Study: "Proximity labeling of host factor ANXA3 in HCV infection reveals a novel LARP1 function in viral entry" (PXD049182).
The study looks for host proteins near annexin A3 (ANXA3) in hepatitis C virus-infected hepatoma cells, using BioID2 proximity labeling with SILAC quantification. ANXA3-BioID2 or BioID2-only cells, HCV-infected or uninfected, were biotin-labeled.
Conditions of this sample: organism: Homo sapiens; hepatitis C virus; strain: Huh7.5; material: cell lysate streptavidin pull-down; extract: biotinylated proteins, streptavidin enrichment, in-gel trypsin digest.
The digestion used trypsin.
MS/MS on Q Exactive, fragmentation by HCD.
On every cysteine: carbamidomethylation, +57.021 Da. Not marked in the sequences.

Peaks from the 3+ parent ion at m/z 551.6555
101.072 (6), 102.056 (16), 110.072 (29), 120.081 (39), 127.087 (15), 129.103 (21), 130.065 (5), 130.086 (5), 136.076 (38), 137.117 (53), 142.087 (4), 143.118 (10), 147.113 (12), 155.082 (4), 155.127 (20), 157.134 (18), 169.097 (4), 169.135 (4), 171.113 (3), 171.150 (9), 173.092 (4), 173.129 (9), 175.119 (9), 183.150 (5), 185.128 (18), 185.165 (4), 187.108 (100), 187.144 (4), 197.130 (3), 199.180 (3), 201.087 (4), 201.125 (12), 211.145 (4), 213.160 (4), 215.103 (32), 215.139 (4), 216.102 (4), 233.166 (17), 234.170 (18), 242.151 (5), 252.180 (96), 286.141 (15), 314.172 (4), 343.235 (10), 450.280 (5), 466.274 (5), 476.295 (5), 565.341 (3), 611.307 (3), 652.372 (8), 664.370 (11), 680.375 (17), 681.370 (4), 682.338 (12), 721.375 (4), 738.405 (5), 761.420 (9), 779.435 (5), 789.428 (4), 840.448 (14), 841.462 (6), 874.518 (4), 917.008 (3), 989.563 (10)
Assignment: DVAIK(+8)EPLVDVVDPK(+8)
Confidence: 99%
Not ruled out: n/a
Mods: a heavy SILAC label on K5 and a heavy SILAC label on K15
Elemental formula: C62[13C]12H125N13[15N]4O24
Calculated monoisotopic mass: 1651.9367 Da
Precursor error: +4.8 ppm
Cleavages seen: 10 of 14
From protein: Protein arginine N-methyltransferase 1 (PRMT1, Q99873)
Observed mass: 1651.945 Da
Order not fixed by the main ion series: D1-V2, I4-E6, V12-D13
Assignments: {"155.13": "y1", "252.18": "y2", "466.27": "y4", "565.34": "y5", "680.38": "y6", "779.44": "y7", "989.56": "y9", "215.10": "b2", "286.14": "b3", "664.37": "b6", "761.42": "b7", "874.52": "b8", "137.12": "y1-H2O", "234.17": "y2-H2O", "187.11": "a2", "314.17": "VDV internal", "450.28": "AIK(+8)E internal", "476.30": "IK(+8)EP internal", "102.06": "Imm-E"}